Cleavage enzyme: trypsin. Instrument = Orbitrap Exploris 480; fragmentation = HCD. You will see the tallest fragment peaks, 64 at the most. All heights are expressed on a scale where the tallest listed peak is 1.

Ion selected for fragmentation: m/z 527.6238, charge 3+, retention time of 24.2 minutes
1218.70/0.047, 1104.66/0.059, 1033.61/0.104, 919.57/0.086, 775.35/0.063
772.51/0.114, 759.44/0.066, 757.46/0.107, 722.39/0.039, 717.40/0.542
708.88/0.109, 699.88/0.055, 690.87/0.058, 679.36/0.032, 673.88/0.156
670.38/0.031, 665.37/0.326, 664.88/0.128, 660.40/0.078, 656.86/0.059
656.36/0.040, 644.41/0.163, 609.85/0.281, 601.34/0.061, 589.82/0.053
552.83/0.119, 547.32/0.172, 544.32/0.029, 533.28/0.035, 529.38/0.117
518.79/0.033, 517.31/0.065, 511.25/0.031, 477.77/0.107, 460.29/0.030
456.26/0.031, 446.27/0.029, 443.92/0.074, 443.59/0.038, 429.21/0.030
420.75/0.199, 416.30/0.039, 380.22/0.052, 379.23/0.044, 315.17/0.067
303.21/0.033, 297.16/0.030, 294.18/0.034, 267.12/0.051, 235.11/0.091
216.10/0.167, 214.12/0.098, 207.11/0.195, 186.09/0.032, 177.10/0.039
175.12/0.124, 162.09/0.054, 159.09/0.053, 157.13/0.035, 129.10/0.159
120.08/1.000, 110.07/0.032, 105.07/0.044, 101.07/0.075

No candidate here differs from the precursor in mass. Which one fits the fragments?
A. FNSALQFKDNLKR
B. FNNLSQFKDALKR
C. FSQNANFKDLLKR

Answer: C

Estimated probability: 99%
Fragment ions:
- y1, 175.12
- y2, 303.21
- y3, 416.30
- y4, 529.38
- y5, 644.41
- y6, 772.51
- y7, 919.57
- y7++, 460.29
- y8, 1033.61
- y8++, 517.31
- y9, 1104.66
- y9++, 552.83
- y10, 1218.70
- y10++, 609.85
- y11++, 673.88
- y12++, 717.40
- b2, 235.11
- y9-NH3++, 544.32
- y10-NH3++, 601.34
- y11-H2O++, 664.88
- y11-NH3++, 665.37
- y12-NH3++, 708.88
- a2, 207.11
- int(NA), 186.09
- int(SQ), 216.10
- immonium Q, 101.07
- immonium F, 120.08